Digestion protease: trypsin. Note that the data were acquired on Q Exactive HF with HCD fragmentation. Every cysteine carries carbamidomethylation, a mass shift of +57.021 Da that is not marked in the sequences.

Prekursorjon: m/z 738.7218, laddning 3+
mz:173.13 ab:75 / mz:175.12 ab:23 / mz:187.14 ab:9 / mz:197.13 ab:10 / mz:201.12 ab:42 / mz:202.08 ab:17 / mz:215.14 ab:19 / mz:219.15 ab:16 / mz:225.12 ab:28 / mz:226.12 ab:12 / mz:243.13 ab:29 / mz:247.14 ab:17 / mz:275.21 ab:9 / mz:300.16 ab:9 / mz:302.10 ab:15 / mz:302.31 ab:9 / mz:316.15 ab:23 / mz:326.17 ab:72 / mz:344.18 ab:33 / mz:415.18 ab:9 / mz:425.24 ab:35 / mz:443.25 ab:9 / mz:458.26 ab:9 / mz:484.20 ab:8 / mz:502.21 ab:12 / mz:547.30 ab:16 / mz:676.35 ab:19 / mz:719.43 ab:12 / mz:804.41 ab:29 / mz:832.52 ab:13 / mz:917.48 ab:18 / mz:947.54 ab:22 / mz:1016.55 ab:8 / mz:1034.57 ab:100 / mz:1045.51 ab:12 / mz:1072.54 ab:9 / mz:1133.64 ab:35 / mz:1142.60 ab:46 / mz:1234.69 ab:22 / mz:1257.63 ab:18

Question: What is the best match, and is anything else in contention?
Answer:
  SLDADILTKDPQLQEAMVAR (0.99)

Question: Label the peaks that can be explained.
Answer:
m/z 173.13: a2
m/z 1142.60: y10
m/z 201.12: b2
m/z 804.41: y7
m/z 316.15: b3
m/z 175.12: y1
m/z 676.35: y6
m/z 1257.63: y11
m/z 917.48: y8
m/z 547.30: y5
m/z 302.10: int. DAD
m/z 502.21: b5
m/z 300.16: int. LDA
m/z 458.26: int. LTKD
m/z 415.18: int. LDAD
m/z 443.25: int. DILT
m/z 484.20: b5-H2O